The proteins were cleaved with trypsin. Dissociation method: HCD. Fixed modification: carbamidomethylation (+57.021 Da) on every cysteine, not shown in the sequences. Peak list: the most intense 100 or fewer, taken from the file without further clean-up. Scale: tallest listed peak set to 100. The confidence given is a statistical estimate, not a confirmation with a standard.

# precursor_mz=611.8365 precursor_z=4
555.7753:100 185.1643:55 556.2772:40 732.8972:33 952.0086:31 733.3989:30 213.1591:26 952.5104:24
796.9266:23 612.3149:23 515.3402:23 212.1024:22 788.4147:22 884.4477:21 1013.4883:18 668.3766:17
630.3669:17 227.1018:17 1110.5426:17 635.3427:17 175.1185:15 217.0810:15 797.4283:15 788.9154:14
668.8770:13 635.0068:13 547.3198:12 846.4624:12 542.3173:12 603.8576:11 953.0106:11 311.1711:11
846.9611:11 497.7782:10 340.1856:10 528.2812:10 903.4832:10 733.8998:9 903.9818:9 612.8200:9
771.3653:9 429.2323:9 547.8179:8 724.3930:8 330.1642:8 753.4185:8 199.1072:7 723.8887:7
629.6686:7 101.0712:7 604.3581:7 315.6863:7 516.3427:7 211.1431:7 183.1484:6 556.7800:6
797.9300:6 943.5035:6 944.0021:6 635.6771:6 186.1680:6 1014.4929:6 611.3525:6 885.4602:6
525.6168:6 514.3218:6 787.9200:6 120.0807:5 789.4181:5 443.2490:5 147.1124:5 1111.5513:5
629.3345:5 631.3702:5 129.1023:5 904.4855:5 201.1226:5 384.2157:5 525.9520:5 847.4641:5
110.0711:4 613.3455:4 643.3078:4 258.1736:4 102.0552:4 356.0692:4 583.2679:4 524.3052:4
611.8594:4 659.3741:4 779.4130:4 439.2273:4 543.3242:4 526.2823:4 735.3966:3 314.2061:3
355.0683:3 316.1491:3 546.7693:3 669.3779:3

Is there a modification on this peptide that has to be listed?
Yes. Mods: deamidation on N17.

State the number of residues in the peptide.
21 residues long.

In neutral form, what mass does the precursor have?
Subtract 1.00728 from the m/z and multiply the result by 4: 2443.317 Da.

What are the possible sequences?
LVTDLPNVQEEIVNIHN(deam)ALRR (very high, 99%)

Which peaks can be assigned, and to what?
m/z 175.12: y(1)
m/z 515.34: y(4)
m/z 258.17: y(4)(2+)
m/z 630.37: y(5)
m/z 315.69: y(5)(2+)
m/z 384.22: y(6)(2+)
m/z 497.78: y(8)(2+)
m/z 547.32: y(9)(2+)
m/z 603.86: y(10)(2+)
m/z 668.38: y(11)(2+)
m/z 732.90: y(12)(2+)
m/z 796.93: y(13)(2+)
m/z 846.46: y(14)(2+)
m/z 903.48: y(15)(2+)
m/z 952.01: y(16)(2+)
m/z 635.01: y(16)(3+)
m/z 213.16: b(2)
m/z 314.21: b(3)
m/z 429.23: b(4)
m/z 542.32: b(5)
m/z 753.42: b(7)
m/z 659.37: y(11)-H2O(2+)
m/z 723.89: y(12)-H2O(2+)
m/z 787.92: y(13)-H2O(2+)
m/z 788.41: y(13)-NH3(2+)
m/z 943.50: y(16)-NH3(2+)
m/z 524.31: b(5)-H2O
m/z 735.40: b(7)-H2O
m/z 185.16: a(2)
m/z 514.32: a(5)
m/z 183.15: int(LP-CO)
m/z 201.12: int(VT)
m/z 211.14: int(LP)
m/z 212.10: int(PN)
m/z 217.08: int(TD)
m/z 311.17: int(PNV)
m/z 316.15: int(VTD)
m/z 330.16: int(TDL)
m/z 439.23: int(PNVQ)
m/z 101.07: imm(Q)
m/z 102.06: imm(E)
m/z 110.07: imm(H)
m/z 186.17: a(2)+i
m/z 516.34: y(4)+i
m/z 543.32: b(5)+i
m/z 547.82: y(9)(2+)+i
m/z 604.36: y(10)(2+)+i
m/z 631.37: y(5)+i
m/z 635.34: y(16)(3+)+i
m/z 635.68: y(16)(3+)+2i
m/z 668.88: y(11)(2+)+i
m/z 669.38: y(11)(2+)+2i
m/z 724.39: y(12)-H2O(2+)+i
m/z 733.40: y(12)(2+)+i
m/z 733.90: y(12)(2+)+2i
m/z 788.92: y(13)-NH3(2+)+i
m/z 789.42: y(13)-NH3(2+)+2i
m/z 797.43: y(13)(2+)+i
m/z 797.93: y(13)(2+)+2i
m/z 846.96: y(14)(2+)+i
m/z 847.46: y(14)(2+)+2i
m/z 903.98: y(15)(2+)+i
m/z 904.49: y(15)(2+)+2i
m/z 944.00: y(16)-NH3(2+)+i
m/z 952.51: y(16)(2+)+i
m/z 953.01: y(16)(2+)+2i

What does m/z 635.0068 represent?
The ion y(16)(3+) gives the peak at m/z 635.0068; it corresponds to the last 16 residues (PNVQEEIVNIHNALRR), charge 3+.